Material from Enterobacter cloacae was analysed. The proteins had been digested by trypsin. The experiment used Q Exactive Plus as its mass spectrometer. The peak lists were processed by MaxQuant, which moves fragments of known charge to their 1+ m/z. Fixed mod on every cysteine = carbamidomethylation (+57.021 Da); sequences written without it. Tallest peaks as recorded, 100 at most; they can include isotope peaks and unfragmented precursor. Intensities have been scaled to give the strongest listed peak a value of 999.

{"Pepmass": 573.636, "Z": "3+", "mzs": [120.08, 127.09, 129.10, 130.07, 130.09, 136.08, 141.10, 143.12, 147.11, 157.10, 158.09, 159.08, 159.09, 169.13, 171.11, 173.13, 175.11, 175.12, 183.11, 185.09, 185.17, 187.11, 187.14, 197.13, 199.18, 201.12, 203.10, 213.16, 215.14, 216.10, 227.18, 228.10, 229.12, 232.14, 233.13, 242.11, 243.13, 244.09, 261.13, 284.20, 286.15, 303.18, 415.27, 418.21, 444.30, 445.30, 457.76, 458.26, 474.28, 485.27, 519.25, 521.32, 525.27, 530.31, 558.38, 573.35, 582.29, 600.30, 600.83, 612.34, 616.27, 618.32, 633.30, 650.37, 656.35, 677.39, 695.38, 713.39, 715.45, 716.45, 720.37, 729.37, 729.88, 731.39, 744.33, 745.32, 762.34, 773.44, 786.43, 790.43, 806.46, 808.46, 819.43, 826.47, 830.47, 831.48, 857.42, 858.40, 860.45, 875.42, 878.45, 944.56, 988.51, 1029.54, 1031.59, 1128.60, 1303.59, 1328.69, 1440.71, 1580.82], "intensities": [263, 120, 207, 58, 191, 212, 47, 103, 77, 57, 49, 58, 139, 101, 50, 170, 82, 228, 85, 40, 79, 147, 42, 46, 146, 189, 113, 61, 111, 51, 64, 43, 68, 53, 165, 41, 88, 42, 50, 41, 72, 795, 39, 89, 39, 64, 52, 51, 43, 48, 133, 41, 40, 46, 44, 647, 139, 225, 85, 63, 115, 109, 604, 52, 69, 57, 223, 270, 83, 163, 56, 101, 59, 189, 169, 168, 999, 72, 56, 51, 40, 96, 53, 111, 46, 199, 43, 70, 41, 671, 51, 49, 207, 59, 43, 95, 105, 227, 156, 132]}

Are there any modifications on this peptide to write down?
Nope.

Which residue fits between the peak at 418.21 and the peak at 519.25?
The step is 101.04; threonine (T) has residue mass 101.05 and matches it.

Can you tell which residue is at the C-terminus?
It is arginine (R).

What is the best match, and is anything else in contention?
TTGTSIGLLIENTDQR
Certainty: secure

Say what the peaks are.
175.12 [y1], 303.18 [y2], 418.21 [y3], 519.25 [y4], 633.30 [y5], 762.34 [y6], 875.42 [y7], 988.51 [y8], 203.10 [b2], 618.32 [b7], 731.39 [b8], 158.09 [y1-NH3], 286.15 [y2-NH3], 616.27 [y5-NH3], 744.33 [y6-H2O], 745.32 [y6-NH3], 857.42 [y7-H2O], 858.40 [y7-NH3], 185.09 [b2-H2O], 242.11 [b3-H2O], 600.30 [b7-H2O], 713.39 [b8-H2O], 826.47 [b9-H2O], 175.11 [a2], 143.12 [internal-IG-CO], 159.08 [internal-TG], 171.11 [internal-IG], 173.13 [internal-SI-CO], 183.11 [internal-SI-H2O], 199.18 [internal-LL-CO], 201.12 [internal-SI], 215.14 [internal-IE-CO], 216.10 [internal-NT], 227.18 [internal-LL], 243.13 [internal-IE], 244.09 [internal-EN], 284.20 [internal-IGL]